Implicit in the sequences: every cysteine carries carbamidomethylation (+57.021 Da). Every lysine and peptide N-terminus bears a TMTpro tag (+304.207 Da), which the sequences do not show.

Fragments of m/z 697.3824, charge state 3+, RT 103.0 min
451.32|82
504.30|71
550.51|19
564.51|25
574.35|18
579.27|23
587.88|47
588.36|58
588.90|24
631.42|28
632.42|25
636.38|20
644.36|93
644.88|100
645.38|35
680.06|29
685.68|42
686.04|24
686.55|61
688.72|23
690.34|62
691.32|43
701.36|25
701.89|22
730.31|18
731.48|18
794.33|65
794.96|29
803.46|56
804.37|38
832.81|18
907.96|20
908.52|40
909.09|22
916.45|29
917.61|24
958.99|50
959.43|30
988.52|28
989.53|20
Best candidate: VGAVAGNDWLIWDITR
Conf.: probable
Mods: only the fixed ones; Theoretical neutral mass: 2089.1281 Da; Mass error: -1.3 ppm; Cleavages seen: 8 of 15; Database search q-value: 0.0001; Source protein: Nucleoporin Nup37 (NUP37, Q8NFH4); Measured neutral mass: 2089.125 Da; Order not shown by the fragments: V1-V4, A5-D8, D13-I14
Peak annotations:
504.30: y4
690.34: y5 +W
803.46: y6 +I
916.45: y7 +L
730.31: y12++
631.42: b4
988.52: b8
587.88: b9++ +W
644.36: b10++ +L
701.36: b11++ +I
794.33: b12++ +W
907.96: b14++ +DI
958.99: b15++ +T
686.04: y11-H2O++
731.48: a6
989.53: b8 M+1

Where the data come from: Species: Homo sapiens. OOPS (AGPC phase partition) interfaces and inputs solubilised in RapiGest, reduced, alkylated, trypsin digested, TMTpro labelled, high-pH reverse-phase fractionated; nano-LC C18 on Orbitrap Eclipse, DDA with TMT MS2/MS3. Sample details: material: cultured cells; mixed conditions: mesothelioma patient-derived cell lines 7T, 8T, 13T and healthy primary control cells. Enzyme used for proteolysis: trypsin. Ions fragmented via CID. Fragment masses are of low resolution, good to about 0.5 m/z.